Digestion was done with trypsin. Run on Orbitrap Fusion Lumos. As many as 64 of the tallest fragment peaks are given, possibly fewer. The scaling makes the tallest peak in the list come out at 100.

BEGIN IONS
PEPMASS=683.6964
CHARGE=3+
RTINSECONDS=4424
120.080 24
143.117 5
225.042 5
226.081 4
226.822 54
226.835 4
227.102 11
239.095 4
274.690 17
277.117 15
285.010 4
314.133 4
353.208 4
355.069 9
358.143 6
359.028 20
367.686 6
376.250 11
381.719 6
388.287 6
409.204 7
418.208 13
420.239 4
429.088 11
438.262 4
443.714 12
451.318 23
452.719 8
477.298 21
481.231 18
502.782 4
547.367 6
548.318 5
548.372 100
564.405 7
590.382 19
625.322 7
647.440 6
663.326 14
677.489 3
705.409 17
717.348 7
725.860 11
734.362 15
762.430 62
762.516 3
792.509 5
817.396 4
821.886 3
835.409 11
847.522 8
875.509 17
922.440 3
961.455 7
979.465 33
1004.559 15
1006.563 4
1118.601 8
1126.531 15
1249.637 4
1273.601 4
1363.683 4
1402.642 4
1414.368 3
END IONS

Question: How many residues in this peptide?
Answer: Its length is 14 residues.

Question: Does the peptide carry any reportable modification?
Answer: Yes. To report: a TMTpro tag on the N-terminus, deamidation on N1 and a TMTpro tag on K14.

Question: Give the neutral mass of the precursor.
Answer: The calculation (m/z − 1.00728) × 3 returns 2048.067 Da.

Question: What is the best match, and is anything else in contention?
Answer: (tmtpro)-N(deam)GGEATSGFFEVPK(tmtpro) (99%)

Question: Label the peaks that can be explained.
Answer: 120.080 is immonium F, 274.690 is y2²⁺, 420.239 is b1, 451.318 is y1, 548.372 is y2, 647.440 is y3, 663.326 is b4, 734.362 is b5, 817.396 is b6-H2O, 835.409 is b6, 922.440 is b7, 961.455 is b8-H2O, 979.465 is b8, 1126.531 is b9, 1273.601 is b10, 1402.642 is b11

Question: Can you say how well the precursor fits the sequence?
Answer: -1.9 ppm, based on a calculated m/z of 683.6977.

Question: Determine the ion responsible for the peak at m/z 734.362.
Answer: You are looking at b5 at m/z 734.362, which corresponds to the first 5 residues (NGGEA), charge 1+.

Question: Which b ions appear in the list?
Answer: b1, b4, b5, b6, b7, b8, b9, b10 and b11.

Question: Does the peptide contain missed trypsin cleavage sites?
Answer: No.